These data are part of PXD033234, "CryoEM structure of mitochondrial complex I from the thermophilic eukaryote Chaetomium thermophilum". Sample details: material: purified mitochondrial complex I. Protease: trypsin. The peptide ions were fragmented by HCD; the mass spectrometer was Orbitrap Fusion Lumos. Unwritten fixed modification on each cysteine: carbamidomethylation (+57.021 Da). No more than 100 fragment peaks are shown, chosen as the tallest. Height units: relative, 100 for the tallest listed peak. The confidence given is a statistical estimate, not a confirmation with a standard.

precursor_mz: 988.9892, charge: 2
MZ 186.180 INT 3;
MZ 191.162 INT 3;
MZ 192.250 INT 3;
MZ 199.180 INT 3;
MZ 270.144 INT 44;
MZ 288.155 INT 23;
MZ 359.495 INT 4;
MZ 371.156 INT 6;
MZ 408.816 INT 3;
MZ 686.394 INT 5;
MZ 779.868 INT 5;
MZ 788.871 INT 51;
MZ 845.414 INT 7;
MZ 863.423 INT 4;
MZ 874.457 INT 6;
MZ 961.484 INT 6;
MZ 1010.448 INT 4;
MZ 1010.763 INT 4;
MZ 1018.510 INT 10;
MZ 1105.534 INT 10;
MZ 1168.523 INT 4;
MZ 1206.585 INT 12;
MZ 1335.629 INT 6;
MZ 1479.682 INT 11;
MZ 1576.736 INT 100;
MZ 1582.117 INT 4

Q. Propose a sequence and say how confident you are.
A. SSLIPGSETSGSGMGNLVQR (99%)

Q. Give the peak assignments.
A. {"y(6)": 686.39, "y(8) +GM": 874.46, "y(9) +S": 961.48, "y(10) +G": 1018.51, "y(11) +S": 1105.53, "y(12) +T": 1206.59, "y(13) +E": 1335.63, "y(15) +GS": 1479.68, "y(16) +P": 1576.74, "y(16)^2": 788.87, "y(17)^2 +I": 845.41, "b(3) +SSL": 288.16, "y(16)-H2O^2": 779.87, "b(3)-H2O": 270.14, "internal PGSE": 371.16}

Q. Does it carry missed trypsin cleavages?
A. None.

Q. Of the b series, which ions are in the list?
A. b3.